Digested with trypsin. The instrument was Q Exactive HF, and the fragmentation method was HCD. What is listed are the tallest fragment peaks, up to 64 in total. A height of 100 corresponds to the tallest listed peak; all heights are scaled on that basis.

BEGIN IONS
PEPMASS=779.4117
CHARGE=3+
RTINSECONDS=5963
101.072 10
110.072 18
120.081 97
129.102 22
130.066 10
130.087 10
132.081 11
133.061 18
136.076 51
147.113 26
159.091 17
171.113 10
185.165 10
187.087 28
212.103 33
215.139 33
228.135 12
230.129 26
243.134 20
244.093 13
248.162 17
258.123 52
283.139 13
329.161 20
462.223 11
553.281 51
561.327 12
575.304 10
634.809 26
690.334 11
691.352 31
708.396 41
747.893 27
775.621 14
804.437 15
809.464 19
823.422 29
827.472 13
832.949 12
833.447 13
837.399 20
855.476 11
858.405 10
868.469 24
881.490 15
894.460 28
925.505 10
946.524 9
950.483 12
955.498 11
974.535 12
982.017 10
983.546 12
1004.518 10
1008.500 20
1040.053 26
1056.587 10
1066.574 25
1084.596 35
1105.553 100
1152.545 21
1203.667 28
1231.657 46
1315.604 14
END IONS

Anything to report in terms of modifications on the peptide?
Negative.

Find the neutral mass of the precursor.
Computed: 2335.213 Da. Method: (m/z − 1.00728) × 3.

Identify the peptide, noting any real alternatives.
1. AWAVARLSQTFPNADFAEITK (confidence 0.90)

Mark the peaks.
- 101.072: Imm-Q
- 120.081: Imm-F
- 129.102: y1-H2O
- 130.087: y1-NH3
- 147.113: y1
- 159.091: Imm-W
- 171.113: internal AV
- 212.103: internal PN
- 215.139: internal IT
- 230.129: a2
- 243.134: internal EI
- 248.162: y2
- 258.123: b2
- 283.139: internal PNA
- 329.161: b3
- 553.281: y10 2+
- 561.327: y5
- 708.396: y6
- 823.422: y7
- 855.476: b8
- 894.460: y8
- 983.546: b9
- 1004.518: y18 2+
- 1008.500: y9
- 1040.053: y19 2+
- 1066.574: b10-H2O
- 1084.596: b10
- 1105.553: y10
- 1203.667: a11
- 1231.657: b11

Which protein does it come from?
Albumin (Alb, P07724), residues 237 to 257.